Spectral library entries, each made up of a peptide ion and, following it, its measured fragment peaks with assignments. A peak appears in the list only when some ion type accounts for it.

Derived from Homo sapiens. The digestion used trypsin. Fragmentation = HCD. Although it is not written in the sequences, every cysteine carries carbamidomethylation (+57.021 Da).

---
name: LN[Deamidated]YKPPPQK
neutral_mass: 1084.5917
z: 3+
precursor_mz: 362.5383
mz: [101.071, 129.102, 130.086, 136.076, 147.113, 195.114, 201.123, 226.118, 229.118, 251.102, 257.160, 258.145, 275.171, 279.098, 283.668, 292.166, 309.168, 339.202, 347.716, 372.224, 420.221, 469.277, 478.252, 486.761, 504.246, 549.306, 566.329, 617.331, 694.423]
abundance: [0.025, 1.000, 0.054, 0.134, 0.091, 0.036, 0.085, 0.069, 0.053, 0.236, 0.030, 0.047, 0.043, 0.022, 0.081, 0.109, 0.022, 0.032, 0.091, 0.218, 0.036, 0.354, 0.033, 0.161, 0.062, 0.035, 0.850, 0.027, 0.090]
label: ["imm(Q)", "y1-H2O", "y1-NH3", "imm(Y)", "y1", "int(PP)", "a2", "int(PQ)", "b2", "int(N[Deamidated]Y-CO)", "y2-H2O", "y2-NH3", "y2", "int(N[Deamidated]Y)", "y5 2+", "int(YK)", "b5 2+", "y6-NH3 2+", "y6 2+", "y3", "int(PPPQ)", "y4", "y8-NH3 2+", "y8 2+", "int(N[Deamidated]YKP)", "y5-NH3", "y5", "b5", "y6"]
Estimated probability: 99%

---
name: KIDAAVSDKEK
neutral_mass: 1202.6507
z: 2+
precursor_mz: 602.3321
mz: [101.108, 129.102, 130.086, 147.113, 242.186, 258.109, 258.145, 276.156, 404.251, 529.279, 593.821, 598.355, 606.307, 705.375, 776.413, 800.411, 847.452, 962.475, 1075.564]
abundance: [0.088, 1.000, 0.084, 0.185, 0.073, 0.033, 0.086, 0.057, 0.097, 0.049, 0.069, 0.051, 0.088, 0.084, 0.088, 0.057, 0.135, 0.293, 0.130]
label: ["a1", "y1-H2O", "y1-NH3", "y1", "b2", "int(DAA)", "y2-H2O", "y2", "y3", "b10 2+", "precursor-NH3 2+", "b6", "y5", "y6", "y7", "b8", "y8", "y9", "y10"]
Estimated probability: 99%